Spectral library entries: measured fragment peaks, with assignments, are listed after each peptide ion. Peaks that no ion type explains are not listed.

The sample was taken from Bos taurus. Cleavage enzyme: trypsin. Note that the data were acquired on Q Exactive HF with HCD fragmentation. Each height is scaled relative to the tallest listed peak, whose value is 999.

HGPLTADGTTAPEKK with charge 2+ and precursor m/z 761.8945
110.071 461 imm(H)
129.102 308 y1-H2O
155.081 81 internal GP
167.092 177 a2
195.088 999 b2
227.103 168 internal PE
257.198 78 y2-H2O
275.207 248 y2
355.198 295 internal PEK
377.228 76 a4
405.223 139 b4
501.302 609 y4
572.340 90 y5
577.310 74 b6
664.858 172 y13^2
692.336 172 b7
693.358 201 y14^2
752.888 270 parent-H2O^2
831.461 242 y8
933.448 75 b10-H2O
946.479 133 y9
994.494 106 a11
1004.474 260 b11-H2O
1017.525 246 y10
1022.485 383 b11
1118.565 297 y11
1231.643 72 y12
1248.592 205 b13
1328.704 503 y13
1385.716 334 y14
How sure: almost certain